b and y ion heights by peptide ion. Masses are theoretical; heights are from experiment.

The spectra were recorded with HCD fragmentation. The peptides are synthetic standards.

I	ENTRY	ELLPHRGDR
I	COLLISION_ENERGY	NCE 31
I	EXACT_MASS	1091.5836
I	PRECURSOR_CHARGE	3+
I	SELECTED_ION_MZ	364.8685
Peak m/z   Intensity  assignment
================================
175.12     21         y1
243.13     3          b2
252.14     4          y4 2+
320.67     21         y5 2+
369.19     100        y6 2+
425.74     23         y7 2+
482.28     3          y8 2+

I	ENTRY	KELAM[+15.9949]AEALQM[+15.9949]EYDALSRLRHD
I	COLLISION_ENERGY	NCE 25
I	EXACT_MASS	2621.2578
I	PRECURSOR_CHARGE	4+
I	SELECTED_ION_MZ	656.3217
Peak m/z   Intensity  assignment
================================
134.04     9          y1
295.15     5          b5 2+
371.23     4          b3
395.19     15         b7 2+
430.71     27         b8 2+
484.28     11         y8 2+
487.25     17         b9 2+
507.91     12         y12 3+
541.79     7          y9 2+
550.59     31         y13 3+
588.29     25         y14 3+
589.30     25         b5
623.32     23         y10 2+
624.80     12         b11 2+
660.34     12         b6
687.84     49         y11 2+
689.32     5          b12 2+
751.35     7          y19 3+
761.36     100        y12 2+
789.38     19         b7
825.39     69         y13 2+
860.42     64         b8
881.93     18         y14 2+
917.45     21         y15 2+
1101.56    6          b10

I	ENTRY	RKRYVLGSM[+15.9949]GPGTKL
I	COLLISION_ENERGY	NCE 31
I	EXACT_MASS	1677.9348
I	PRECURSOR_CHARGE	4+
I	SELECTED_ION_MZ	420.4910
Peak m/z   Intensity  assignment
================================
132.10     9          y1
221.16     2          b3 2+
258.16     47         y5 2+
260.20     22         y2
285.20     1          b2
286.67     7          y6 2+
302.69     1          b4 2+
320.86     6          b8 3+
360.19     1          y7 2+
361.24     7          y3
369.87     2          b9 3+
408.76     5          b6 2+
418.27     38         y4
421.23     48         b11 3+
437.27     25         b7 2+
440.24     1          b12 3+
480.79     100        b8 2+
515.32     45         y5
538.29     1          y11 2+
554.31     16         b9 2+
572.34     32         y6
582.82     34         b10 2+
659.86     2          b12 2+
710.38     2          b13 2+

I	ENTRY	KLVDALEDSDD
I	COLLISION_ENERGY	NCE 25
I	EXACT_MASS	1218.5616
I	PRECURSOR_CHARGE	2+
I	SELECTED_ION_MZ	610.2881
Peak m/z   Intensity  assignment
================================
134.04     53         y1
242.19     10         b2
249.07     100        y2
320.71     2          b6 2+
336.10     30         y3
341.25     52         b3
385.23     7          b7 2+
442.74     12         b8 2+
451.13     29         y4
456.28     23         b4
486.26     12         b9 2+
527.32     36         b5
543.77     15         b10 2+
580.17     30         y5
640.40     83         b6
693.26     15         y6
764.29     4          y7
769.45     64         b7
879.32     8          y8
884.47     41         b8
971.50     41         b9
978.39     3          y9
1086.53    30         b10

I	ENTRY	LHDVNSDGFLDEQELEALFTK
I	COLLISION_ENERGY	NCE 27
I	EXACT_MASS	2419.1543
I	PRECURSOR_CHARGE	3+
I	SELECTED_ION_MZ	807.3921
Peak m/z   Intensity  assignment
================================
147.11     19         y1
248.16     37         y2
251.15     7          b2
366.18     7          b3
395.23     79         y3
419.69     12         b8 2+
465.25     9          b4
493.22     20         b9 2+
508.31     24         y4
539.79     10         y9 2+
549.76     9          b10 2+
579.35     40         y5
607.28     19         b11 2+
666.32     10         b6
671.80     10         b12 2+
708.39     63         y6
735.83     14         b13 2+
781.35     21         b7
800.35     42         b14 2+
821.48     66         y7
838.37     55         b8
856.89     11         b15 2+
921.41     18         b16 2+
921.44     18         y16 2+
950.52     56         y8
956.93     9          b17 2+
985.44     100        b9
1078.58    36         y9
1098.52    43         b10
1207.62    19         y10
1213.55    22         b11
1322.65    53         y11
1342.59    21         b12
1435.73    11         y12

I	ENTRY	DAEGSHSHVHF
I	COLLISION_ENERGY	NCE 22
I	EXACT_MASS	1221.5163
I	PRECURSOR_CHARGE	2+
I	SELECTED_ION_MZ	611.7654
Peak m/z   Intensity  assignment
================================
187.07     9          b2
303.15     31         y2
316.11     5          b3
402.21     6          y3
454.21     19         y8 2+
518.73     15         y9 2+
529.23     100        b10 2+
554.25     17         y10 2+
597.23     6          b6
626.30     6          y5
821.32     8          b8
850.40     4          y7
907.42     9          y8
920.39     23         b9

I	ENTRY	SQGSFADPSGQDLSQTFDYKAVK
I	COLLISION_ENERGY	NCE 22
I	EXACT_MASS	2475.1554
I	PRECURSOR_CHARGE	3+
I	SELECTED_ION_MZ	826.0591
Peak m/z   Intensity  assignment
================================
147.11     3          y1
216.10     59         b2
273.12     17         b3
360.15     13         b4
507.22     10         b5
578.26     9          b6
693.28     16         b7
707.86     9          y12 2+
892.45     66         y16 2+
949.96     43         y17 2+
985.48     51         y18 2+
1059.01    35         y19 2+
1102.53    18         y20 2+
1131.04    100        y21 2+

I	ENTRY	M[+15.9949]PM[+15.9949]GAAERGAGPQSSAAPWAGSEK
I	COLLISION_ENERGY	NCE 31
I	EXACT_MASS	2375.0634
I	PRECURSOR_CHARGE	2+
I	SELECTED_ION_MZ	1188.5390
Peak m/z   Intensity  assignment
================================
276.16     3          y2
363.19     7          y3
420.21     28         y4
491.25     23         y5
520.19     3          b5
677.33     8          y6
774.38     100        y7
801.85     6          b17 2+
845.42     23         y8
916.45     5          y9
992.98     6          y21 2+
1003.48    4          y10
1004.43    6          b10
1061.45    4          b11
1066.49    14         y22 2+
1090.52    5          y11
1115.02    5          y23 2+
1315.63    6          y13
1372.65    7          y14
1373.59    4          b14
1531.66    8          b16
1602.70    24         b17
1856.89    3          y19
1885.83    5          b19

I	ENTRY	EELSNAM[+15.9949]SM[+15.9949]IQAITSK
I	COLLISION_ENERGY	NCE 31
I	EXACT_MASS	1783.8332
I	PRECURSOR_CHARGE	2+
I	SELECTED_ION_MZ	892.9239
Peak m/z   Intensity  assignment
================================
147.11     17         y1
234.14     32         y2
259.09     52         b2
335.19     100        y3
372.18     6          b3
448.28     25         y4
519.31     32         y5
571.28     3          y10 2+
644.29     5          b6
647.37     27         y6
760.46     22         y7
907.49     12         y8
994.52     36         y9
1141.56    27         y10
1212.60    21         y11
1326.64    11         y12
1413.67    13         y13

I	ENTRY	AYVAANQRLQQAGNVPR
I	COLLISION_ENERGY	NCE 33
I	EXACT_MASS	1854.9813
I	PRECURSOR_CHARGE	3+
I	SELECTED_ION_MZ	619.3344
Peak m/z   Intensity  assignment
================================
175.12     2          y1
235.11     33         b2
272.17     5          y2
334.18     10         b3
371.24     1          y3
405.21     2          b4
476.25     1          b5
485.28     1          y4
542.30     7          y5
569.83     4          y10 2+
613.34     6          y6
633.85     7          y11 2+
690.88     22         y12 2+
726.39     47         y13 2+
741.40     6          y7
761.91     100        y14 2+
811.45     59         y15 2+
869.46     3          y8
874.45     1          b8
892.98     2          y16 2+
982.54     3          y9
1115.60    1          b10

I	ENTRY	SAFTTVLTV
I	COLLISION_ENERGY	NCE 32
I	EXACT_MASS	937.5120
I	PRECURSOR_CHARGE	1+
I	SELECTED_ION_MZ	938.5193
Peak m/z   Intensity  assignment
================================
159.08     18         b2
219.13     34         y2
306.14     100        b3
332.22     12         y3
407.19     69         b4
508.24     54         b5
607.31     61         b6
720.39     17         b7
821.44     8          b8